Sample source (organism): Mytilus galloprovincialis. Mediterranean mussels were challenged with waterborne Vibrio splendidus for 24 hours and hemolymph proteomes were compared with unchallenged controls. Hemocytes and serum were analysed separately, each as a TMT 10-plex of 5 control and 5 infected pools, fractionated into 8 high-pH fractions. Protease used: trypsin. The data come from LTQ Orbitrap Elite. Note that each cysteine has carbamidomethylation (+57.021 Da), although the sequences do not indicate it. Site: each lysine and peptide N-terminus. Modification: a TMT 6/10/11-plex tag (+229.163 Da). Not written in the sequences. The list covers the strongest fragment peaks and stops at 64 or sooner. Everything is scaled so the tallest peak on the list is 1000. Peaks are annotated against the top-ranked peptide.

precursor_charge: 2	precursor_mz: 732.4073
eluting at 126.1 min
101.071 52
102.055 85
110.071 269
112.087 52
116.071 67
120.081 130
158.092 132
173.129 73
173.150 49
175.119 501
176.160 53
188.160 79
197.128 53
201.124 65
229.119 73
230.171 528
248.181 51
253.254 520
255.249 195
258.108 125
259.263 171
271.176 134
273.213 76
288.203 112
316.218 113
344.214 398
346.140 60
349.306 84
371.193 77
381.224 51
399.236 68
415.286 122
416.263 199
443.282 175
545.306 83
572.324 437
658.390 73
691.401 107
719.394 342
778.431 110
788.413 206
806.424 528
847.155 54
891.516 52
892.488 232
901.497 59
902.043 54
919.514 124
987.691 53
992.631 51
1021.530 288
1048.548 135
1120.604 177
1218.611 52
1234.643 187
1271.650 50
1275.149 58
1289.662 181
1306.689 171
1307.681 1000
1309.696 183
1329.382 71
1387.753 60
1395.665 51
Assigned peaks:
- 101.07: imm Q
- 102.06: imm E
- 112.09: imm R-NH3
- 120.08: imm F
- 158.09: y1-NH3
- 173.13: int. SI-CO
- 175.12: y1
- 201.12: int. SI
- 229.12: int. VE
- 230.17: tag ion
- 258.11: int. EQ
- 271.18: y2-NH3
- 288.20: y2
- 316.22: a1
- 344.21: b1
- 371.19: int. IEQ
- 399.24: y3-NH3
- 415.29: a2
- 416.26: y3
- 443.28: b2
- 545.31: y4
- 572.32: b3
- 658.39: y5
- 691.40: a4
- 719.39: b4
- 778.43: a5
- 788.41: b5-H2O
- 806.42: b5
- 891.52: a6
- 892.49: y7
- 901.50: b6-H2O
- 919.51: b6
- 1021.53: y8
- 1048.55: b7
- 1120.60: y9
Proposed peptides:
  NVEFSIEQLR	0.99
Explained intensity: 60%
Cleavages seen: 9 of 9
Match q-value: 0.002
Protein match: Uncharacterized protein (MGAL_10B007857, A0A8B6DKJ4)
Protein's organism: Mytilus galloprovincialis